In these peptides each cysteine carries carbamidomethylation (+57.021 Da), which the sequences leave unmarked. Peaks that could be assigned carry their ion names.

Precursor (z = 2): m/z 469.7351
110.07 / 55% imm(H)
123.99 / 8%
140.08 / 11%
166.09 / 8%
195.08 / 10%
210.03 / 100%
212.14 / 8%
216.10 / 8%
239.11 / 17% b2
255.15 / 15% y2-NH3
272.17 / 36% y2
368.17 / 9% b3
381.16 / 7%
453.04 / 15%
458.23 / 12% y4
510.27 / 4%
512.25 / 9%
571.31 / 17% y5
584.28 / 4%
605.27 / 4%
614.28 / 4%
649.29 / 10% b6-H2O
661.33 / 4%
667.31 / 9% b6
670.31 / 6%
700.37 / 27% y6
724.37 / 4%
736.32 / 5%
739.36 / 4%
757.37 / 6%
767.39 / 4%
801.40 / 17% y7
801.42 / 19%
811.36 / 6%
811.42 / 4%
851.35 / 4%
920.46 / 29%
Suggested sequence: HTELGEPR
How sure: near certain, 99%
Elemental formula: C39H63N13O14
Matched intensity: 43%
Bond coverage: 5 of 7
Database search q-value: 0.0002

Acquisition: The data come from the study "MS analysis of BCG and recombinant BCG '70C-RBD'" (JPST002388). The study checks expression of a recombinant fusion protein (MPB70 C-terminal region with the SARS-CoV-2 spike receptor-binding domain) in Mycobacterium bovis BCG. Culture filtrate and cell lysate of parental BCG and recombinant BCG 70C-RBD were separated by SDS-PAGE, and bands near 40 and 60 kDa were analysed by LC-MS/MS. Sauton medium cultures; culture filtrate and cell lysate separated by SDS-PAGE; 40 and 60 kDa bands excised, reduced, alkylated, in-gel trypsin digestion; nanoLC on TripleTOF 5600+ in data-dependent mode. Conditions of this sample: organism: Mycobacterium bovis BCG; medium: Sauton medium; extract: SDS-PAGE gel band, in-gel trypsin digest. The protein sample was treated with trypsin for digestion. Measured on TripleTOF 5600.